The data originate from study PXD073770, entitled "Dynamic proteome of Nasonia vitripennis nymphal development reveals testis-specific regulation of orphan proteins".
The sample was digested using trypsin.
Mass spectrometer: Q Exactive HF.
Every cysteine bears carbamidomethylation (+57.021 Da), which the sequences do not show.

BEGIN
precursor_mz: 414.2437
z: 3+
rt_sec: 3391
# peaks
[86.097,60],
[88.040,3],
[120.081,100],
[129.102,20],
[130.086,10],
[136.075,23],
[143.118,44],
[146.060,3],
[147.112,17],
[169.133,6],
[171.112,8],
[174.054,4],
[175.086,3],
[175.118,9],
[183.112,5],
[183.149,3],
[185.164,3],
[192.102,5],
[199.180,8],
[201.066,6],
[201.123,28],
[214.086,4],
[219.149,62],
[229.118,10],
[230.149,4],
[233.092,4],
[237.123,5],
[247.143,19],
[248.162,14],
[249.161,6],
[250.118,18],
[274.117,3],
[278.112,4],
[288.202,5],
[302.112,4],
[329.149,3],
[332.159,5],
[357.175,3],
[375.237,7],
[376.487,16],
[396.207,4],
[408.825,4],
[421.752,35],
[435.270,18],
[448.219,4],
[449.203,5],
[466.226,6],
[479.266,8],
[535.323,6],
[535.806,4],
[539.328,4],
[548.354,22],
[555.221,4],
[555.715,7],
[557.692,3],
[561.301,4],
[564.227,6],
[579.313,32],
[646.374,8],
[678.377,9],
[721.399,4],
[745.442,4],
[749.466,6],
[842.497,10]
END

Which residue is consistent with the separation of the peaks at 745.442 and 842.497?
The observed gap, 97.055, agrees with the residue mass of proline (P), 97.053.

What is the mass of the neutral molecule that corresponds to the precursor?
Taking the proton mass 1.00728 off the m/z and then multiplying by 3 gives 1239.709 Da.

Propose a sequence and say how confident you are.
GLIDPVKELEK - 99%

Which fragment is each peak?
y1 (147.11), y5 (646.37), y6 (745.44), y7 (842.50), y7++ (421.75), y8++ (479.27), y9++ (535.81), b2 (171.11), y1-H2O (129.10), y1-NH3 (130.09), a2 (143.12), imm. L/I (86.10), imm. D (88.04)

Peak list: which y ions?
y1, y5, y6, y7, y8 and y9.

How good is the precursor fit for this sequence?
Expected m/z 414.2431; deviation +1.5 ppm.

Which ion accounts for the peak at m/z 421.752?
The peak at m/z 421.752 belongs to y7++, i.e. the last 7 residues (PVKELEK), charge 2+.

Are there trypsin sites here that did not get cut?
1 (after K7).